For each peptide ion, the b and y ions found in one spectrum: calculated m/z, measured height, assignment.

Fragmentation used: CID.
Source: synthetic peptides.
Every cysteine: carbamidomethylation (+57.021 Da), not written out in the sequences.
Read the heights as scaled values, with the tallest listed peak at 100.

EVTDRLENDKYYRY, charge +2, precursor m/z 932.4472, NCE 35
{330.1660, 1} [b3]
{338.1823, 2} [y2]
{422.2140, 1} [b7++]
{445.1929, 1} [b4]
{479.2354, 1} [b8++]
{501.2456, 3} [y3]
{511.2405, 1} [y7++]
{575.7618, 1} [y8++]
{601.2940, 3} [b5]
{632.3038, 1} [y9++]
{664.3090, 8} [y4]
{682.3281, 1} [b11++]
{710.3544, 61} [y10++]
{714.3781, 2} [b6]
{763.8597, 1} [b12++]
{767.8679, 2} [y11++]
{792.4039, 100} [y5]
{818.3917, 2} [y12++]
{841.9103, 48} [b13++]
{843.4207, 11} [b7]
{867.9259, 20} [y13++]
{907.4308, 3} [y6]
{957.4636, 3} [b8]
{1021.4738, 13} [y7]
{1072.4906, 73} [b9]
{1150.5164, 3} [y8]
{1200.5854, 3} [b10]
{1263.6005, 7} [y9]
{1363.6488, 2} [b11]
{1419.7015, 1} [y10]
{1526.7122, 2} [b12]
{1534.7285, 1} [y11]
{1682.8132, 1} [b13]

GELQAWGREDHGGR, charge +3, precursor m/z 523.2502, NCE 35
{175.1190, 4} [y1]
{187.0713, 10} [b2]
{213.6140, 5} [y4++]
{232.1404, 1} [y2]
{271.1275, 3} [y5++]
{289.1619, 7} [y3]
{300.1554, 10} [b3]
{413.6994, 5} [y7++]
{426.2208, 15} [y4]
{428.2140, 7} [b4]
{442.2101, 35} [y8++]
{449.7301, 11} [b8++]
{499.2511, 9} [b5]
{514.2514, 31} [b9++]
{535.2498, 35} [y9++]
{541.2477, 1} [y5]
{570.7683, 100} [y10++]
{571.7649, 7} [b10++]
{634.7976, 78} [y11++]
{640.2944, 8} [b11++]
{668.8051, 4} [b12++]
{670.2903, 2} [y6]
{685.3304, 19} [b6]
{691.3396, 68} [y12++]
{742.3519, 1} [b7]
{898.4530, 1} [b8]
{1027.4956, 3} [b9]
{1142.5225, 2} [b10]

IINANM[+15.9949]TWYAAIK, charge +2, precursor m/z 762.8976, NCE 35
{227.1754, 3} [b2]
{260.1969, 5} [y2]
{331.2340, 8} [y3]
{341.2183, 8} [b3]
{376.2105, 1} [y6++]
{402.2711, 10} [y4]
{412.2554, 6} [b4]
{426.7343, 1} [y7++]
{500.2520, 1} [y8++]
{526.2984, 3} [b5]
{557.2735, 12} [y9++]
{565.3344, 19} [y5]
{592.7921, 3} [y10++]
{649.8135, 100} [y11++]
{673.3338, 6} [b6]
{706.3556, 16} [y12++]
{751.4138, 10} [y6]
{774.3815, 1} [b7]
{852.4614, 20} [y7]
{960.4608, 4} [b8]
{999.4968, 15} [y8]
{1113.5398, 39} [y9]
{1123.5240, 4} [b9]
{1184.5769, 20} [y10]
{1194.5612, 7} [b10]
{1265.5983, 8} [b11]
{1298.6198, 34} [y11]
{1378.6824, 8} [b12]
{1411.7039, 1} [y12]

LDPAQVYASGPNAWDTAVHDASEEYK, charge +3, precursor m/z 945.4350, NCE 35
{310.1761, 1} [y2]
{326.1711, 1} [b3]
{328.1503, 1} [y5++]
{397.2082, 2} [b4]
{421.1823, 1} [y7++]
{439.2187, 1} [y3]
{489.7118, 1} [y8++]
{525.2667, 5} [b5]
{539.2460, 1} [y9++]
{568.2613, 1} [y4]
{574.7646, 1} [y10++]
{624.3351, 18} [b6]
{625.2884, 7} [y11++]
{655.2933, 1} [y5]
{682.8019, 1} [y12++]
{726.3304, 2} [y6]
{775.8416, 3} [y13++]
{787.3985, 8} [b7]
{811.3601, 2} [y14++]
{841.3574, 3} [y7]
{858.4356, 11} [b8]
{868.3815, 1} [y15++]
{916.9080, 21} [y16++]
{978.4163, 5} [y8]
{988.9347, 33} [y18++]
{1002.4891, 4} [b10]
{1024.4532, 32} [y19++]
{1054.9872, 1} [b20++]
{1077.4847, 3} [y9]
{1090.5059, 1} [b21++]
{1105.9849, 100} [y20++]
{1148.5219, 3} [y10]
{1155.5190, 40} [y21++]
{1198.5431, 1} [b23++]
{1213.5848, 1} [b12]
{1219.5483, 14} [y22++]
{1249.5696, 4} [y11]
{1255.0669, 3} [y23++]
{1263.0645, 2} [b24++]
{1284.6219, 1} [b13]
{1303.5934, 8} [y24++]
{1344.5961, 1} [b25++]
{1364.5964, 2} [y12]
{1470.7012, 1} [b14]
{1550.6758, 1} [y13]
{1585.7281, 1} [b15]
{1621.7129, 1} [y14]
{1735.7559, 1} [y15]
{1832.8086, 1} [y16]
{1856.8813, 1} [b18]
{1976.8621, 1} [y18]

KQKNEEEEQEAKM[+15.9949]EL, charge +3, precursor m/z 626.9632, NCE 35
{257.1608, 3} [b2]
{261.1445, 2} [y2]
{268.6411, 1} [y4++]
{304.1596, 1} [y5++]
{314.6743, 1} [b5++]
{379.1956, 2} [b6++]
{385.2558, 2} [b3]
{408.1799, 14} [y3]
{432.7102, 2} [y7++]
{443.7169, 10} [b7++]
{497.2315, 2} [y8++]
{499.2987, 10} [b4]
{508.2382, 15} [b8++]
{536.2748, 19} [y4]
{561.7528, 20} [y9++]
{572.2675, 29} [b9++]
{607.3120, 39} [y5]
{628.3413, 1} [b5]
{636.7888, 13} [b10++]
{672.3073, 43} [b11++]
{690.7954, 1} [y11++]
{736.3546, 65} [y6]
{736.3548, 65} [b12++]
{747.8168, 1} [y12++]
{757.3839, 7} [b6]
{809.8725, 35} [b13++]
{811.8643, 12} [y13++]
{864.4131, 10} [y7]
{874.3938, 100} [b14++]
{875.8936, 42} [y14++]
{886.4265, 10} [b7]
{993.4557, 7} [y8]
{1015.4691, 7} [b8]
{1122.4983, 3} [y9]
{1143.5277, 2} [b9]
{1251.5409, 1} [y10]
{1272.5702, 1} [b10]
{1343.6074, 1} [b11]
{1471.7023, 1} [b12]
{1494.6265, 1} [y12]

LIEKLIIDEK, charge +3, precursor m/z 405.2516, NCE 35
{147.1128, 1} [y1]
{196.0948, 1} [y3++]
{227.1754, 16} [b2]
{252.6368, 3} [y4++]
{276.1554, 18} [y2]
{299.2021, 1} [b5++]
{309.1789, 1} [y5++]
{355.7442, 7} [b6++]
{356.2180, 7} [b3]
{365.7209, 1} [y6++]
{391.1823, 7} [y3]
{412.2862, 1} [b7++]
{429.7684, 1} [y7++]
{469.7997, 17} [b8++]
{484.3130, 2} [b4]
{494.2897, 100} [y8++]
{504.2664, 15} [y4]
{534.3210, 1} [b9++]
{550.8317, 34} [y9++]
{597.3970, 3} [b5]
{617.3505, 2} [y5]
{710.4811, 5} [b6]
{730.4345, 2} [y6]
{823.5651, 1} [b7]
{858.5295, 1} [y7]
{938.5921, 1} [b8]

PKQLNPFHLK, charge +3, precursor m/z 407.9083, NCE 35
{147.1128, 6} [y1]
{177.6104, 1} [b3++]
{199.1315, 4} [y3++]
{226.1550, 6} [b2]
{234.1525, 1} [b4++]
{260.1969, 36} [y2]
{291.1739, 12} [b5++]
{321.1921, 94} [y5++]
{339.7003, 6} [b6++]
{354.2136, 4} [b3]
{378.2136, 6} [y6++]
{397.2558, 13} [y3]
{413.2345, 1} [b7++]
{434.7556, 2} [y7++]
{467.2976, 13} [b4]
{481.7640, 20} [b8++]
{498.7849, 10} [y8++]
{538.3060, 22} [b9++]
{544.3242, 11} [y4]
{562.8324, 28} [y9++]
{581.3406, 17} [b5]
{641.3770, 100} [y5]
{678.3933, 1} [b6]
{755.4199, 3} [y6]
{825.4617, 1} [b7]
{868.5040, 2} [y7]
{962.5207, 1} [b8]
{996.5625, 1} [y8]

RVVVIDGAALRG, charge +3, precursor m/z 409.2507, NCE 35
{173.1159, 6} [y3++]
{178.1263, 1} [b3++]
{208.6344, 9} [y4++]
{232.1404, 11} [y2]
{244.1530, 10} [y5++]
{256.1768, 1} [b2]
{272.6637, 13} [y6++]
{284.2025, 12} [b5++]
{330.1772, 37} [y7++]
{341.7159, 10} [b6++]
{345.2245, 62} [y3]
{355.2452, 11} [b3]
{370.2267, 54} [b7++]
{386.7192, 100} [y8++]
{405.7452, 1} [b8++]
{416.2616, 86} [y4]
{436.2534, 2} [y9++]
{441.2638, 45} [b9++]
{454.3136, 35} [b4]
{485.7876, 6} [y10++]
{487.2987, 17} [y5]
{497.8058, 39} [b10++]
{535.3218, 12} [y11++]
{544.3202, 10} [y6]
{567.3977, 36} [b5]
{575.8564, 28} [b11++]
{659.3471, 15} [y7]
{682.4246, 6} [b6]
{739.4461, 16} [b7]
{772.4312, 1} [y8]
{810.4832, 5} [b8]
{881.5203, 1} [b9]

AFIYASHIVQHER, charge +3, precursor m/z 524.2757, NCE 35
{175.1190, 1} [y1]
{219.1128, 12} [b2]
{221.1139, 1} [y3++]
{285.1432, 1} [y4++]
{304.1616, 1} [y2]
{332.1969, 5} [b3]
{334.6774, 1} [y5++]
{391.2194, 1} [y6++]
{441.2205, 2} [y3]
{459.7488, 3} [y7++]
{495.2602, 1} [b4]
{501.7740, 2} [b9++]
{503.2649, 7} [y8++]
{538.7834, 12} [y9++]
{566.2973, 1} [b5]
{569.2791, 3} [y4]
{620.3151, 74} [y10++]
{634.3328, 1} [b11++]
{668.3475, 2} [y5]
{676.8571, 100} [y11++]
{698.8541, 1} [b12++]
{750.3913, 3} [y12++]
{781.4315, 1} [y6]
{790.3882, 1} [b7]
{903.4723, 1} [b8]
{1002.5407, 1} [b9]
{1005.5225, 1} [y8]
{1130.5994, 1} [b10]

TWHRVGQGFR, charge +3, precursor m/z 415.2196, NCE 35
{175.1190, 8} [y1]
{190.1080, 1} [y3++]
{213.1002, 2} [b3++]
{254.1373, 1} [y4++]
{282.6481, 2} [y5++]
{288.1343, 100} [b2]
{291.1508, 11} [b4++]
{322.1874, 4} [y2]
{332.1823, 5} [y6++]
{340.6850, 13} [b5++]
{369.1957, 12} [b6++]
{379.2088, 20} [y3]
{410.2328, 44} [y7++]
{425.1932, 13} [b3]
{433.2250, 10} [b7++]
{461.7357, 5} [b8++]
{507.2674, 9} [y4]
{535.2700, 9} [b9++]
{564.2889, 24} [y5]
{571.8019, 44} [y9++]
{581.2943, 4} [b4]
{663.3573, 9} [y6]
{680.3627, 1} [b5]
{737.3842, 1} [b6]
{819.4584, 1} [y7]
{922.4642, 1} [b8]